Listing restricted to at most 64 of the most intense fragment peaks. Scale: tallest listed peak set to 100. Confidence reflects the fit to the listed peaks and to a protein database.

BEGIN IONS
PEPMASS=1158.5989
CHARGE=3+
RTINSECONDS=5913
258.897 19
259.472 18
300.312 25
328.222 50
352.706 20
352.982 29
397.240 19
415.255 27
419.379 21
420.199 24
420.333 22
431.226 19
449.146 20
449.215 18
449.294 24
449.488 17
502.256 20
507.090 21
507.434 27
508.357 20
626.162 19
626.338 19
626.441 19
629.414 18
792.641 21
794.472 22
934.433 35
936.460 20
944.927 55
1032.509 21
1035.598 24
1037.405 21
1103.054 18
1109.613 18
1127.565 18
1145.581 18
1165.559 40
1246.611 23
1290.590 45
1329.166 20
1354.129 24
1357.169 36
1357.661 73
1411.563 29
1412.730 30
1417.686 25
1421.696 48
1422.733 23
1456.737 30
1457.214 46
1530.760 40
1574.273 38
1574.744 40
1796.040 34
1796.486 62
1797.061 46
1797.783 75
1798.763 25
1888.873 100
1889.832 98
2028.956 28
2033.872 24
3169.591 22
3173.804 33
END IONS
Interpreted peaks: {"1888.87": "y16+", "1357.66": "y24++ M+1", "944.93": "y16++", "328.22": "b3+", "1290.59": "y11+", "1357.17": "y24++", "934.43": "y8+", "1412.73": "y25-NH3++", "1456.74": "y26++", "415.26": "b4+", "397.24": "b4-H2O+"}
Peptide call: TLLSFAQGDVITLLIPEEKDGWLYGEHDVSK [uncertain, 60%] or something unlisted [uncertain, 40%]

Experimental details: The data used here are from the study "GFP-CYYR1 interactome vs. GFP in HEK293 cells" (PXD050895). The sample is from Homo sapiens. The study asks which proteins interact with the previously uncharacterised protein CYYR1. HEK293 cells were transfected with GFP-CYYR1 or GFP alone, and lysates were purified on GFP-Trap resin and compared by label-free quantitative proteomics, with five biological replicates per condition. Experimental condition: strain: HEK293; material: cell lysate; extract: GFP-Trap affinity pull-down. The sample was digested using trypsin. The fragmentation method was HCD, and the measurements were made on Q Exactive HF-X.